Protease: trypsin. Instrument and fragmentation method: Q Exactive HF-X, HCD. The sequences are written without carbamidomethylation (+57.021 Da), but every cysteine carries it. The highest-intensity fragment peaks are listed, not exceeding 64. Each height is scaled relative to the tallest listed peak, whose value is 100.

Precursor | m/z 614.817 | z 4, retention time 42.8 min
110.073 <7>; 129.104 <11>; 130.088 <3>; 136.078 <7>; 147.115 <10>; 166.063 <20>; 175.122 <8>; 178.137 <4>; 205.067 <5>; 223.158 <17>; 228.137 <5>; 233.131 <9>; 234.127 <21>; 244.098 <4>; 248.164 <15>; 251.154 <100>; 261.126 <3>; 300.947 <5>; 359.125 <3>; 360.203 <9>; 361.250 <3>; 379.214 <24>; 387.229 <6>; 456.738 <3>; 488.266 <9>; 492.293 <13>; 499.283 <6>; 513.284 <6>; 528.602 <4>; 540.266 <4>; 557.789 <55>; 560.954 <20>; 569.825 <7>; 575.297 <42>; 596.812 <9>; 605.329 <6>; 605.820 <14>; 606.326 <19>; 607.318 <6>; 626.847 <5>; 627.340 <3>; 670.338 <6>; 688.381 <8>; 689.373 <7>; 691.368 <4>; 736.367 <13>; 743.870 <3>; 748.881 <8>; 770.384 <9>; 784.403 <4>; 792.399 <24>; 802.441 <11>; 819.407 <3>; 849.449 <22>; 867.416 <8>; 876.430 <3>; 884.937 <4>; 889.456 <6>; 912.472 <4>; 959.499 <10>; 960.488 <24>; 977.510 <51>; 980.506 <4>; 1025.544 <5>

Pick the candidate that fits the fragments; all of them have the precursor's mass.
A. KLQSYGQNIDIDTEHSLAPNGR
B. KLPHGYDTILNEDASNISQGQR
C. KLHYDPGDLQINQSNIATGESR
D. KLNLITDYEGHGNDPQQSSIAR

B fits best.

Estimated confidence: very strong
Fragment annotation: 110.073 [immonium H], 136.078 [immonium Y], 175.122 [y1], 359.125 [int(NED)], 360.203 [y3], 456.738 [b8^2], 488.266 [y4], 513.284 [b9^2], 569.825 [b10^2], 575.297 [y5], 626.847 [b11^2], 688.381 [y6], 691.368 [b12^2], 748.881 [b13^2], 784.403 [b14^2], 802.441 [y7], 819.407 [b15-NH3^2], 876.430 [b16-NH3^2], 884.937 [b16^2], 889.456 [y8], 912.472 [b8], 960.488 [y9], 1025.544 [b9]